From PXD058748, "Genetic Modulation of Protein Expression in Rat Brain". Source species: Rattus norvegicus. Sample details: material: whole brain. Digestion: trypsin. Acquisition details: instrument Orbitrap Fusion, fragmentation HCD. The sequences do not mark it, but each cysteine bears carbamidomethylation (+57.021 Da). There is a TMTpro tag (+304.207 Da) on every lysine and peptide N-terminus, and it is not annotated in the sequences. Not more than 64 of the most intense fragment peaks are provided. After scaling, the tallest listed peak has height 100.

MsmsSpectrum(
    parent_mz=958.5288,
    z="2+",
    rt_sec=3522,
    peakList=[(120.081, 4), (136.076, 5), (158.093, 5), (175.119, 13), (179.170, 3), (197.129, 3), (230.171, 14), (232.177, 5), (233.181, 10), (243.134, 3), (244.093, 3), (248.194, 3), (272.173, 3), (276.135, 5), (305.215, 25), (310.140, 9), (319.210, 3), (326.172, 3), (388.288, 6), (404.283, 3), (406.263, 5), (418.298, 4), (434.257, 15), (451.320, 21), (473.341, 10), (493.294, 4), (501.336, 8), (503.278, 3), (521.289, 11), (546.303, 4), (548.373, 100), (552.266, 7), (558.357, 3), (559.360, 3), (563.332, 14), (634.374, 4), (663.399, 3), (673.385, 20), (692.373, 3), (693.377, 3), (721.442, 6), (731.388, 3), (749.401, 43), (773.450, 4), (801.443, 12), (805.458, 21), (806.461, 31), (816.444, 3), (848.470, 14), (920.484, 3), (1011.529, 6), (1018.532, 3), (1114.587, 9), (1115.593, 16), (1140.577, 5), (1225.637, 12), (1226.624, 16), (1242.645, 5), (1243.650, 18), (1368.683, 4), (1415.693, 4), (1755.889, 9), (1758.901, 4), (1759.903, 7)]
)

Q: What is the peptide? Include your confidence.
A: ESLDVYELDPK, 0.99

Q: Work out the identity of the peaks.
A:
ion	m/z
y1	451.320
y2	548.373
y3	663.399
b1	434.257
b2	521.289
b3	634.374
b4	749.401
b5	848.470
b6	1011.529
b7	1140.577
b9	1368.683
b2-H2O	503.278
b4-H2O	731.388
a1	406.263
a2	493.294
int LDP	326.172
Imm-Y	136.076
intact tag	305.215

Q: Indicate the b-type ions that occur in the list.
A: b1, b2, b3, b4, b5, b6, b7 and b9.

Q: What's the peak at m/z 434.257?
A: m/z 434.257 is labelled b1, which refers to the first residue (E), charge 1+.